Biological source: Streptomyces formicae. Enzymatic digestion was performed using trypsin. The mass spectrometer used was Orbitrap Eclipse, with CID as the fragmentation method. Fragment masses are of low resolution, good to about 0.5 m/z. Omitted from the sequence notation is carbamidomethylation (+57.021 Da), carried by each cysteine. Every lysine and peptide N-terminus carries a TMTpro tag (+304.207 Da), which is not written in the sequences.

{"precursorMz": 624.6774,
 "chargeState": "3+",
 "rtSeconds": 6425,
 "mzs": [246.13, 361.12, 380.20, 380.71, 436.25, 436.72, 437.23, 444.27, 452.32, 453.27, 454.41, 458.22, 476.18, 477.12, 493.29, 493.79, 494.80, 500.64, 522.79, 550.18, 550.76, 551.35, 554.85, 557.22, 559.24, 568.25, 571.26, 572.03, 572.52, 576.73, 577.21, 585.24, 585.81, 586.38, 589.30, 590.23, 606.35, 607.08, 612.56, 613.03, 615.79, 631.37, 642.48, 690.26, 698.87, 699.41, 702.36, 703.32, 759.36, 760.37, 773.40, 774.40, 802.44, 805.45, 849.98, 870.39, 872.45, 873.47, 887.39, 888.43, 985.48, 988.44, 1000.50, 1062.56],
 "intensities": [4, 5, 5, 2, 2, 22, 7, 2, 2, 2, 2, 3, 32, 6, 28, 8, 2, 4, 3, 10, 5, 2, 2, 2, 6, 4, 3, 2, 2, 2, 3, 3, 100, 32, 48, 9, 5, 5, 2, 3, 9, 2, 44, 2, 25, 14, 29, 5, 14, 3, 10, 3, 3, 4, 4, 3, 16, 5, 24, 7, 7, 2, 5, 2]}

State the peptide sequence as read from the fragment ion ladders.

With m/z 624.6774 and charge 3+, the precursor has a neutral mass of 1871.010 Da.

For the y series, read from the C-terminus and start from water plus a proton (19.018):
y2 246.13: +227.11 = a gap (could be A + R, or L/I + N, or Q + V, in either order)
y3 361.12: +114.99 = D
y4 476.18: +115.06 = D
y5 589.30: +113.12 = L/I
y6 702.36: +113.06 = L/I
y7 773.40: +71.04 = A
y8 887.39: +113.99 = N
y9 1000.50: +113.11 = L/I
The gap from the last y ion to the whole peptide (MH+) is 871.52, which corresponds to a gap of unknown composition

b ladder from the N-terminus, baseline proton = 1.007:
b ion 759.36: +758.35 = a gap of unknown composition
b ion 872.45: +113.09 = L/I
b ion 985.48: +113.03 = L/I

Result: [758.35]LLNALLDD[227.11], incomplete where a mass is shown. Leu and Ile weigh the same, so both are written L.

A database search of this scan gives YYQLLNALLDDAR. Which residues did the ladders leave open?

758.35 = (tmtpro)-YYQ (calculated 758.392)
227.11 = AR (calculated 227.138)
Its calculated mass is 1871.011 Da, and the precursor gives 1871.010.

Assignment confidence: firm
Peak labels: 246.13 y2, 361.12 y3, 436.72 b4(2+), 444.27 y8(2+), 458.22 y4-H2O, 476.18 y4, 477.12 y4 isotope, 493.29 b5(2+), 550.18 b6(2+), 571.26 y5-H2O, 585.81 b7(2+), 589.30 y5, 590.23 y5 isotope, 642.48 b8(2+), 698.87 b9(2+), 702.36 y6, 703.32 y6 isotope, 759.36 b3, 760.37 b3 isotope, 773.40 y7, 774.40 y7 isotope, 870.39 y8-NH3, 872.45 b4, 873.47 b4 isotope, 887.39 y8, 888.43 y8 isotope, 985.48 b5, 1000.50 y9